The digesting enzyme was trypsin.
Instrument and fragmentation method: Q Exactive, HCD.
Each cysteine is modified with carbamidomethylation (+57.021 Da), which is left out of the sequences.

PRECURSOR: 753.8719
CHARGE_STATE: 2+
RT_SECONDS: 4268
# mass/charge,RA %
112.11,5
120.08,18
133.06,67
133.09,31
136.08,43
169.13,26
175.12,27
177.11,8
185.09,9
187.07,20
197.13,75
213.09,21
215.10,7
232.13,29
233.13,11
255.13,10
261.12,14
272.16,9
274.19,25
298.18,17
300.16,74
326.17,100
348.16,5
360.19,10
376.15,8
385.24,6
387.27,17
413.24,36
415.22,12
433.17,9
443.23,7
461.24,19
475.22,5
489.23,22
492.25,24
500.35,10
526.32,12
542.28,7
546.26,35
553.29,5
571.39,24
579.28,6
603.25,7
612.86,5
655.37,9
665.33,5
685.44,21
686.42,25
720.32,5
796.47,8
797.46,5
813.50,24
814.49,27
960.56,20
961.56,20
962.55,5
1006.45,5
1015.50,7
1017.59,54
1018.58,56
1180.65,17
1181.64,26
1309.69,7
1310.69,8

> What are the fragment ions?
y(1) = 133.06, Imm-Y = 136.08, b(2) = 187.07, y(2)-NH3 = 215.10, y(2) = 232.13, a(3) = 272.16, b(3) = 300.16, int(SPY) = 348.16, int(PYV) = 360.19, a(4) = 385.24, b(4) = 413.24, y(4)-NH3 = 475.22, y(4) = 492.25, b(5) = 526.32, y(5) = 579.28, b(6) = 655.37, b(10) = 1015.50

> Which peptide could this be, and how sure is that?
#1 DALIIESADSPYVN - 99%

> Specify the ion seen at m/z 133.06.
m/z 133.06 = y(1); the last residue (N), charge 1+.

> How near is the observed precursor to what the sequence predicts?
Since the calculated m/z is 753.8698, the error works out to +2.8 ppm.

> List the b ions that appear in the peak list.
b2, b3, b4, b5, b6 and b10.